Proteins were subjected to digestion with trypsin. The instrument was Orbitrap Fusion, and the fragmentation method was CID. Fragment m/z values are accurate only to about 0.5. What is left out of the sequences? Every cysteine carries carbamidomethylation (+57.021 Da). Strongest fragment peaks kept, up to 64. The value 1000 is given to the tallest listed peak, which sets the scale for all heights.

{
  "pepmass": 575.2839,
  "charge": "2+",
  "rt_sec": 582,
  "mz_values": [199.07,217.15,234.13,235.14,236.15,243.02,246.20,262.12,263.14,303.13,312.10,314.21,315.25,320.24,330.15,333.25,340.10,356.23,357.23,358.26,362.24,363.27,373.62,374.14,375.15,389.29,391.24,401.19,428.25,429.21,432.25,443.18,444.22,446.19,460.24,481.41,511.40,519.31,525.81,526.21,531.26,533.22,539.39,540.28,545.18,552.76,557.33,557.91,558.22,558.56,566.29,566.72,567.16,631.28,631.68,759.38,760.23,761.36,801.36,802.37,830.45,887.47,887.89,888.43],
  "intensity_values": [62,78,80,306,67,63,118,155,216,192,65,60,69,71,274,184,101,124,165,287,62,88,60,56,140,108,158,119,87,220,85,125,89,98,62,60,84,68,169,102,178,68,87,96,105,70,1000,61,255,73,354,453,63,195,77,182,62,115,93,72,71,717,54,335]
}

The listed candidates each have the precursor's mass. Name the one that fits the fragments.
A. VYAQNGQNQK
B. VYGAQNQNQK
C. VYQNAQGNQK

Candidate B: VYGAQNQNQK.

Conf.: very strong
Fragment assignments: 389.29 y3 | 631.28 y5 | 759.38 y6 | 830.45 y7 | 887.47 y8 | 525.81 y9++ | 263.14 b2 | 320.24 b3 | 391.24 b4 | 519.31 b5 | 761.36 b7 | 374.14 b4-NH3 | 235.14 a2 | 363.27 a4 | 566.72 p-H2O++ | 760.23 y6 M+1